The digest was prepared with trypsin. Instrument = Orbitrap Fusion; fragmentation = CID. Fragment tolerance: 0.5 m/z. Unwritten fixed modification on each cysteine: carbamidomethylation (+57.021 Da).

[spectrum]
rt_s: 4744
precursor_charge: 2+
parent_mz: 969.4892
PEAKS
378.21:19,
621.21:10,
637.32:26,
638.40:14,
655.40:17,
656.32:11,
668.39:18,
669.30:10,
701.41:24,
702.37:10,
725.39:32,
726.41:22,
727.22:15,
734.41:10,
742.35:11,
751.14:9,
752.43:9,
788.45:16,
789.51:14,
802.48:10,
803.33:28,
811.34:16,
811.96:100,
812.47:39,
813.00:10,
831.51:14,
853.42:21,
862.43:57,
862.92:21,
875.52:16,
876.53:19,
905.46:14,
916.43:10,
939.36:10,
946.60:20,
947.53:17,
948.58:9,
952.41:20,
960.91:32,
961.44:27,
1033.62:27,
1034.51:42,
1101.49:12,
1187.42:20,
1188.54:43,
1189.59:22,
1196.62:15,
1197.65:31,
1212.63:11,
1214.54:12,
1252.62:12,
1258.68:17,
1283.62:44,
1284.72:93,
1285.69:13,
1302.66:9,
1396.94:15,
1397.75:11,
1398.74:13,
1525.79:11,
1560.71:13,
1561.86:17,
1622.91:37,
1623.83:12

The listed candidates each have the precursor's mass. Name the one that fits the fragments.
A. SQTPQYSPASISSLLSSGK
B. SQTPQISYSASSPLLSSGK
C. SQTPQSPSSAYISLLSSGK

Which one? B, SQTPQISYSASSPLLSSGK.

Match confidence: confident
Fragment matches: [(378.21, "y4"), (701.41, "y7"), (788.45, "y8"), (875.52, "y9"), (946.60, "y10"), (1033.62, "y11"), (1196.62, "y12"), (1283.62, "y13"), (811.34, "y16++"), (862.43, "y17++"), (655.40, "b6"), (742.35, "b7"), (905.46, "b8"), (1560.71, "b15"), (637.32, "b6-H2O"), (725.39, "b7-NH3"), (960.91, "precursor-H2O++"), (702.37, "y7 isotope")]